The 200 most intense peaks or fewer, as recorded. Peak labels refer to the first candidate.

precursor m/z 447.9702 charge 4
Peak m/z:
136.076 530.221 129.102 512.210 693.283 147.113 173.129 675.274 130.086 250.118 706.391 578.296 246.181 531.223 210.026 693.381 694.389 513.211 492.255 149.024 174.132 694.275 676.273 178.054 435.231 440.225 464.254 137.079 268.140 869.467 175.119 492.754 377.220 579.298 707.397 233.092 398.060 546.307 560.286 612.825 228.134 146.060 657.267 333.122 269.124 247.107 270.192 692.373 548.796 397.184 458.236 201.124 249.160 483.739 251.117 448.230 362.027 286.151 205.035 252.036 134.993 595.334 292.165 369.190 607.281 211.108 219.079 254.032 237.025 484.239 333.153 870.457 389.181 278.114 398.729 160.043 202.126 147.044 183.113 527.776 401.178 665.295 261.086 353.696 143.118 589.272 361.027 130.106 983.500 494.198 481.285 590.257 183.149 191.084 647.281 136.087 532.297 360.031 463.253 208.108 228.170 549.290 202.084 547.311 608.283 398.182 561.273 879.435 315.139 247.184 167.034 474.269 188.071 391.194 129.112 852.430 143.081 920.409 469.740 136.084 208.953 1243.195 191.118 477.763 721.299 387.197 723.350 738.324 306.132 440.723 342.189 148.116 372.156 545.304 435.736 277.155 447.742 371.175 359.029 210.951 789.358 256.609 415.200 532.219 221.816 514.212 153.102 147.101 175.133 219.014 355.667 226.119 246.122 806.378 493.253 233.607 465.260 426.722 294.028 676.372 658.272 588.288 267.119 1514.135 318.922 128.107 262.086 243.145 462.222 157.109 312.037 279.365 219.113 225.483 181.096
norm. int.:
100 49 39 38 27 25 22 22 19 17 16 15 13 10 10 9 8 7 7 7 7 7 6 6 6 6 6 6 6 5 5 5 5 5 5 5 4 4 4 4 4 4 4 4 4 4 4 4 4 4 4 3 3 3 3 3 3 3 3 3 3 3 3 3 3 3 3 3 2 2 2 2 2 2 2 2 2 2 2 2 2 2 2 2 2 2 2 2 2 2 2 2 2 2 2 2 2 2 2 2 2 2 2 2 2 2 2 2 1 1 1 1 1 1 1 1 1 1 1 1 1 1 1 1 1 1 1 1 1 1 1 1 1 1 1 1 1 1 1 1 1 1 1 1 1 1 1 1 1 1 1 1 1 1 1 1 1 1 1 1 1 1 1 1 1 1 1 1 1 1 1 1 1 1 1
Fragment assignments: 136.08 = Y immonium, 530.22 = b4, 129.10 = y1-H2O, 512.21 = b4-H2O, 693.28 = b5, 147.11 = y1, 675.27 = b5-H2O, 130.09 = y1-NH3, 250.12 = int(NY-CO), 706.39 = y6, 578.30 = y5, 246.18 = y2, 531.22 = b4 iso1, 513.21 = b4-H2O iso1, 492.26 = y8++, 676.27 = b5-H2O iso1, 435.23 = y7++, 464.25 = y4, 137.08 = Y immonium iso1, 268.14 = b2-H2O, 492.75 = y8++ iso1, 377.22 = y3, 579.30 = y5 iso1, 707.40 = y6 iso1, 560.29 = y5-H2O, 228.13 = int(LN), 333.12 = int(NSM), 269.12 = b2-NH3, 548.80 = y9++, 397.18 = b3-H2O, 249.16 = int(YL-CO), 483.74 = y8-NH3++, 286.15 = b2, 292.17 = int(YK), 219.08 = int(SM), 484.24 = y8-NH3++ iso1, 278.11 = int(NY), 401.18 = int(RED), 353.70 = y6++, 130.11 = y1-H2O iso1, 983.50 = y8, 191.08 = int(SM-CO), 228.17 = y2-H2O, 202.08 = int(NS), 561.27 = y5-NH3, 247.18 = y2 iso1, 129.11 = R immonium, 852.43 = y7-NH3, 920.41 = b7, 387.20 = a3, 148.12 = y1 iso1, 435.74 = y7++ iso1, 277.16 = int(YL), 256.61 = b4-H2O++, 514.21 = b4-H2O iso2, 493.25 = y8++ iso2, 465.26 = y4 iso1, 426.72 = y7-NH3++, 243.15 = int(KN)
Rank 1: EREDYLNYKNSMVK
Conf.: 99%
Other candidates: n/a
PTMs: none | Chemical formula: C77H121N21O26S | Monoisotopic mass: 1787.8512 Da | Precursor error: +0.3 ppm | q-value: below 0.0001 | Taxon: Leishmania tarentolae | Stretches of unproven order: E1-R2, E3-D4

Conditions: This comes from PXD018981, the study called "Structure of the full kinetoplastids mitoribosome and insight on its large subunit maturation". The study's record names Leishmania tarentolae and Trypanosoma cruzi cruzi. Digestion of the proteins employed trypsin. Data were collected with HCD fragmentation on Q Exactive.